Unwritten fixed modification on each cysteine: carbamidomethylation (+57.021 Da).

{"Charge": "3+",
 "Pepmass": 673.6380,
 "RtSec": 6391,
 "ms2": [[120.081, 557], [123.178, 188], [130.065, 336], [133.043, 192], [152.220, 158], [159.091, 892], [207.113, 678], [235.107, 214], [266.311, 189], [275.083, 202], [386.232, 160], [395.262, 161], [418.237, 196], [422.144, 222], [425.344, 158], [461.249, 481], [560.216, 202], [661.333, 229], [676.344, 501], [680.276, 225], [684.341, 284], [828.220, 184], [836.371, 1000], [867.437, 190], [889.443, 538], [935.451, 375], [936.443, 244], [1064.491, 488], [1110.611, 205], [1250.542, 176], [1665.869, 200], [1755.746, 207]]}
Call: SFFNCLWEVCSQWQK
Assignment confidence: 0.99
PTMs: only the fixed ones
Elemental formula: C92H127N23O25S2
Mass error: +5.3 ppm
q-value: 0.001
Protein: Protein phosphatase 1F (Ppm1f, Q9WVR7)
Position in protein: 124-138
Precursor neutral mass: 2017.892 Da
Annotation: F immonium = 120.081, C(cam) immonium = 133.043, W immonium = 159.091, a2 = 207.113, b2 = 235.107, y3 = 461.249, y5 = 676.344, y6 = 836.371, y7 = 935.451, y8 = 1064.491, y9 = 1250.542

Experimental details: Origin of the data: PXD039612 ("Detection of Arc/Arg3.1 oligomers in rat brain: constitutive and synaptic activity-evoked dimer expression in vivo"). organism=Rattus norvegicus. Cleavage enzyme: trypsin. The mass spectrometer used was Orbitrap Exploris 480, with HCD as the fragmentation method.